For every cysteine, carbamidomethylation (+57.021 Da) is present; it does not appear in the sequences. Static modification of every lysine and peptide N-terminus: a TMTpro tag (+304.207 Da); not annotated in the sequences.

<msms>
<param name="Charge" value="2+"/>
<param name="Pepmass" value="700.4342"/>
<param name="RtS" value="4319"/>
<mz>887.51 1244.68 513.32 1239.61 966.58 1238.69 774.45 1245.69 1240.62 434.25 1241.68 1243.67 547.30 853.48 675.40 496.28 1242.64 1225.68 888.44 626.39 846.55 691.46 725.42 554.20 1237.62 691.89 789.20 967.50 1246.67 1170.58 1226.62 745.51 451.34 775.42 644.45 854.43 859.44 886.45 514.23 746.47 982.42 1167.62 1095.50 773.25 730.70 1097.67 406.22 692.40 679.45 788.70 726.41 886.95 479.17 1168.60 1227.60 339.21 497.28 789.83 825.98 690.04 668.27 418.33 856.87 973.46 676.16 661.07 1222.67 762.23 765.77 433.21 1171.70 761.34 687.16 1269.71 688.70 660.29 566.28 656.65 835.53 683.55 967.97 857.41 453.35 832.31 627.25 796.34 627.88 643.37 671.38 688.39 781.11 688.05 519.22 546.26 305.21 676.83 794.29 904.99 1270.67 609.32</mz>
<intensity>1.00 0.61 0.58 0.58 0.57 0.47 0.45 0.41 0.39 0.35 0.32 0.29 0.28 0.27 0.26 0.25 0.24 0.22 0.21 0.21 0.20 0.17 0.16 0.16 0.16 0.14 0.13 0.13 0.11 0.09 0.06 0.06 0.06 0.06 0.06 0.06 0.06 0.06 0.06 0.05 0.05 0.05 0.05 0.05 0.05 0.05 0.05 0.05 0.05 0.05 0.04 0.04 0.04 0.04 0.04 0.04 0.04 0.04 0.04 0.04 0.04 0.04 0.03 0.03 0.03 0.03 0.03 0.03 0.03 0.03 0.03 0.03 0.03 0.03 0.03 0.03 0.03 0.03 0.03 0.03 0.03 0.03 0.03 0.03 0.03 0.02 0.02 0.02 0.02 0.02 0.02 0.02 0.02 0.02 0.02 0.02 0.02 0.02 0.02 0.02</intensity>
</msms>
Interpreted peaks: 513.32 is y4, 626.39 is y5, 725.42 is y6, 853.48 is y7, 966.58 is y8, 434.25 is b1, 547.30 is b2, 675.40 is b3, 774.45 is b4, 887.51 is b5, 1097.67 is b7, 1225.68 is b8, 496.28 is y4-NH3, 609.32 is y5-NH3, 835.53 is y7-H2O, 406.22 is a1, 691.46 is p-H2O²⁺, 497.28 is y4-NH3 13C, 514.23 is y4 13C, 627.25 is y5 13C, 726.41 is y6 13C, 775.42 is b4 13C, 854.43 is y7 13C, 888.44 is b5 13C, 1226.62 is b8 13C
Hits: {"EIQVIPLQR": 0.99}
Mods: only the fixed ones
Elemental formula: C57[13C]7H111N15[15N]2O17
Theoretical neutral mass: 1398.8519 Da
Error: +1.4 ppm
Matched intensity: 46%
Cleavages seen: 7 of 8
Measured neutral mass: 1398.854 Da
Order not shown by the fragments: P6-L7

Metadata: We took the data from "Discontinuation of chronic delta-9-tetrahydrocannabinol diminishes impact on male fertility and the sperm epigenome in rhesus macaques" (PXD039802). Sampled organism(s): Macaca mulatta. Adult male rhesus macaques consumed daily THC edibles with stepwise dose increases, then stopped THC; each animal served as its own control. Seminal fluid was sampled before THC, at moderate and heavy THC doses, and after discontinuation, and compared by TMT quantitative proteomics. Recorded for this sample: run type: fraction series; material: seminal fluid; mixed conditions: pre-THC, moderate THC, heavy THC and post-discontinuation samples plus pooled reference. Digest: trypsin. Instrument | Orbitrap Fusion. Low-resolution MS/MS; allow 0.5 m/z on fragment masses.